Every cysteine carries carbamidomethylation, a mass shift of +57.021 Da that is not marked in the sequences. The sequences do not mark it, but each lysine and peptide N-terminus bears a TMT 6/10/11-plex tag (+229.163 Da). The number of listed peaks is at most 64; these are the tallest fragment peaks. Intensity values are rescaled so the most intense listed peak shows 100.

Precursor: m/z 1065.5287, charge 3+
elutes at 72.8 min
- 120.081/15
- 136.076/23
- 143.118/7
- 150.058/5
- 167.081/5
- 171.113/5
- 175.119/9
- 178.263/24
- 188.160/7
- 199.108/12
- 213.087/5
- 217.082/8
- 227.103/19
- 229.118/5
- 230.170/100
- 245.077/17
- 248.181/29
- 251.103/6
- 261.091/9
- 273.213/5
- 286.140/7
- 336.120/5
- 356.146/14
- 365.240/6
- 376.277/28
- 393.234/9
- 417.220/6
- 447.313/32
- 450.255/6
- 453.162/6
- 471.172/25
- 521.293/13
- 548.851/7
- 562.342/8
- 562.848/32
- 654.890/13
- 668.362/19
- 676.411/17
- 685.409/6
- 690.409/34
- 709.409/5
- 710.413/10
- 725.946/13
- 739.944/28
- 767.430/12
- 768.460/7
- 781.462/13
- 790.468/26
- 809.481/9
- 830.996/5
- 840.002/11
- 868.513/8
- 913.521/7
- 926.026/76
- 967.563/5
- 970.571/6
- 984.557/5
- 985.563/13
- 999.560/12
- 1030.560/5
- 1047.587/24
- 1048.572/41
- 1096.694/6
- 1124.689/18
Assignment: YGAFVKPSAVTVGDFPEEDYGLDEM (prob. 99%)
PTMs: only the fixed ones | Formula: C140[13C]8H218N28[15N]2O46S | Monoisotopic mass: 3193.5571 Da | Error: +2.2 ppm | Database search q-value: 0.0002 | Neutral mass: 3193.564 Da | Stretches of unproven order: P7-S8, P16-E24
Labelled peaks:
- 120.081/15 Imm-F
- 136.076/23 Imm-Y
- 143.118/7 int AV-CO
- 150.058/5 y1+
- 167.081/5 ?
- 171.113/5 int AV
- 175.119/9 ?
- 178.263/24 ?
- 188.160/7 ?
- 199.108/12 int PE-CO
- 213.087/5 ?
- 217.082/8 int ED-CO
- 227.103/19 int PE
- 229.118/5 int LD
- 230.170/100 tag ion
- 245.077/17 int ED
- 248.181/29 ?
- 251.103/6 ?
- 261.091/9 y2-H2O+
- 273.213/5 ?
- 286.140/7 int GLD
- 336.120/5 int DYG
- 356.146/14 int PEE
- 365.240/6 a1+
- 376.277/28 ?
- 393.234/9 b1+
- 417.220/6 ?
- 447.313/32 ?
- 450.255/6 b2+
- 453.162/6 ?
- 471.172/25 int PEED
- 521.293/13 b3+
- 548.851/7 ?
- 562.342/8 ?
- 562.848/32 b6++
- 654.890/13 b8++
- 668.362/19 b4+
- 676.411/17 ?
- 685.409/6 ?
- 690.409/34 b9++
- 709.409/5 ?
- 710.413/10 ?
- 725.946/13 ?
- 739.944/28 b10++
- 767.430/12 b5+
- 768.460/7 ?
- 781.462/13 b11-H2O++
- 790.468/26 b11++
- 809.481/9 ?
- 830.996/5 b12-H2O++
- 840.002/11 b12++
- 868.513/8 b13++
- 913.521/7 ?
- 926.026/76 b14++
- 967.563/5 ?
- 970.571/6 ?
- 984.557/5 ?
- 985.563/13 ?
- 999.560/12 b15++
- 1030.560/5 ?
- 1047.587/24 ?
- 1048.572/41 ?
- 1096.694/6 a6+
- 1124.689/18 b6+

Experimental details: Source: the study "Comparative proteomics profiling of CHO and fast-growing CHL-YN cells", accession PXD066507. Sampled organism(s): Cricetulus griseus. Sample conditions: tmt channels: CHO-K1-IgG cells, CHL-YN-IgG cells, lung tissue (triplicates); fraction: 12. Digest: trypsin. Recorded with HCD fragmentation (instrument: Orbitrap Fusion Lumos).